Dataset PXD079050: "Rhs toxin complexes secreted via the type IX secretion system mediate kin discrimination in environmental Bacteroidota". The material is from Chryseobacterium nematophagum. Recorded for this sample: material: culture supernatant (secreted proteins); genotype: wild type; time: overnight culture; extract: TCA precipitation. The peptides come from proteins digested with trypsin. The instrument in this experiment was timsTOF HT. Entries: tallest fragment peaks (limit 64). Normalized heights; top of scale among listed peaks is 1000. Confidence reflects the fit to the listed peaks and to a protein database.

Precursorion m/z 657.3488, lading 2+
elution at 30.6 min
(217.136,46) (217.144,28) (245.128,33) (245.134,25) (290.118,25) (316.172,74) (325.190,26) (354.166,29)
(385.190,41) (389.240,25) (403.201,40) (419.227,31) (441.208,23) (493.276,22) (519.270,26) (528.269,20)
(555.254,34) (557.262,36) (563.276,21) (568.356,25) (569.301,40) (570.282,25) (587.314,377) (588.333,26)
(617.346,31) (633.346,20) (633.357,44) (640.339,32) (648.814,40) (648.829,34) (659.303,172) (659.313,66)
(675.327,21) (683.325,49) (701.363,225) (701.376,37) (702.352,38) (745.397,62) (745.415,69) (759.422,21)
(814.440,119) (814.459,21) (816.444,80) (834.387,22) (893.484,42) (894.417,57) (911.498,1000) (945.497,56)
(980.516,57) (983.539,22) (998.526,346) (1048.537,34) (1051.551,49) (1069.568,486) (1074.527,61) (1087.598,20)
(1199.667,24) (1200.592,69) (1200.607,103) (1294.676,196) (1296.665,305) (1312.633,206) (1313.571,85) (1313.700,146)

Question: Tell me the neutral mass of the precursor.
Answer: Mass (neutral) 1312.683 Da, computed as (m/z − 1.00728) × 2.

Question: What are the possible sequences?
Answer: IMASPLNPANSAK
How sure: very strong, 99%
Could also be: none in contention

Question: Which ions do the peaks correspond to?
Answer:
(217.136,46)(a2) (217.144,28)(?) (245.128,33)(?) (245.134,25)(b2) (290.118,25)(MAS internal) (316.172,74)(b3) (325.190,26)(PLN internal) (354.166,29)(?)
(385.190,41)(b4-H2O) (389.240,25)(?) (403.201,40)(b4) (419.227,31)(y4) (441.208,23)(PANSA internal) (493.276,22)(PLNPA internal) (519.270,26)(?) (528.269,20)(?)
(555.254,34)(?) (557.262,36)(?) (563.276,21)(?) (568.356,25)(?) (569.301,40)(y6-H2O) (570.282,25)(y6-NH3) (587.314,377)(y6) (588.333,26)(?)
(617.346,31)(?) (633.346,20)(?) (633.357,44)(?) (640.339,32)(?) (648.814,40)(?) (648.829,34)(p-NH3++) (659.303,172)(?) (659.313,66)(?)
(675.327,21)(?) (683.325,49)(?) (701.363,225)(y7) (701.376,37)(?) (702.352,38)(?) (745.397,62)(?) (745.415,69)(?) (759.422,21)(?)
(814.440,119)(y8) (814.459,21)(?) (816.444,80)(?) (834.387,22)(?) (893.484,42)(y9-H2O) (894.417,57)(?) (911.498,1000)(y9) (945.497,56)(?)
(980.516,57)(y10-H2O) (983.539,22)(?) (998.526,346)(y10) (1048.537,34)(?) (1051.551,49)(y11-H2O) (1069.568,486)(y11) (1074.527,61)(?) (1087.598,20)(?)
(1199.667,24)(?) (1200.592,69)(?) (1200.607,103)(y12) (1294.676,196)(?) (1296.665,305)(?) (1312.633,206)(?) (1313.571,85)(?) (1313.700,146)(p)

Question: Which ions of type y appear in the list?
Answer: y4, y6, y7, y8, y9, y10, y11 and y12.

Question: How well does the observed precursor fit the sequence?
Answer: That is an error of +1.6 ppm, since the calculated m/z is 657.3477.

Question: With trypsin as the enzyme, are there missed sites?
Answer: It has none.